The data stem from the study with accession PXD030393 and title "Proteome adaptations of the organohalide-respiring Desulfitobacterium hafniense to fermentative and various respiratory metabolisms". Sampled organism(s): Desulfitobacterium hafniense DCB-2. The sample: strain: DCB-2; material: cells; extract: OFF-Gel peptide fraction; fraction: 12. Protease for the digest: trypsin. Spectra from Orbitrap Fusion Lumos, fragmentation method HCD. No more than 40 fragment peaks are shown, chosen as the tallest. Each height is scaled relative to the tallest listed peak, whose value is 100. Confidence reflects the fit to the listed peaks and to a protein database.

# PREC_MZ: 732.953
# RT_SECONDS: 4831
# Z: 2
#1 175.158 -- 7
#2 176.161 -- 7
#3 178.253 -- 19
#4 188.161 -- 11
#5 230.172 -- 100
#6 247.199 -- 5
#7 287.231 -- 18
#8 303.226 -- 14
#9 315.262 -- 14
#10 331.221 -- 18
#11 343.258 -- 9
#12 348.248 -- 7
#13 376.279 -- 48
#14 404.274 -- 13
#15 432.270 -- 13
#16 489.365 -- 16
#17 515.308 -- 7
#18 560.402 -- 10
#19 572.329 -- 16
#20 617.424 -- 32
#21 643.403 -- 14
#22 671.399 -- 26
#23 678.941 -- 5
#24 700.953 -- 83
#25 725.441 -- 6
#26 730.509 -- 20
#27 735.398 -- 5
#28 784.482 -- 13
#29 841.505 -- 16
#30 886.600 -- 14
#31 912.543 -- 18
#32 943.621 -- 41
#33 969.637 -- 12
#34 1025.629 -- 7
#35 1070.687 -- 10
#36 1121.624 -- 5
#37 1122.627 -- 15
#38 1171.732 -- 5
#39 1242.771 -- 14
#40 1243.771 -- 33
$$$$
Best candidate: [TMT6plex]-TTM[Oxidation]GVIGAIK[TMT6plex] (very high)
PTMs: a TMT 6/10/11-plex tag on the N-terminus, oxidation on M3 and a TMT 6/10/11-plex tag on K10
Calculated monoisotopic mass: 1463.8787 Da
Share of listed intensity explained: 69%
Bonds covered: 8 of 9
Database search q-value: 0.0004
Protein match: 3-chloro-4-hydroxyphenylacetate reductive dehalogenase (cprA, P81594)
Location: 25-34
Taxon: Desulfitobacterium hafniense
Peptide ends: one end was not made by the enzyme
Fragment assignments: {"376.279": "y1", "489.365": "y2", "560.402": "y3", "617.424": "y4", "730.509": "y5", "886.600": "y7", "331.221": "b1", "432.270": "b2", "735.398": "b5", "969.637": "y8-CH4SO", "1070.687": "y9-CH4SO", "515.308": "b3-CH4SO", "572.329": "b4-CH4SO", "671.399": "b5-CH4SO", "784.482": "b6-CH4SO", "841.505": "b7-CH4SO", "912.543": "b8-CH4SO", "1025.629": "b9-CH4SO", "303.226": "a1", "404.274": "a2", "700.953": "parent-CH4SO^2+", "230.172": "cleaved tag"}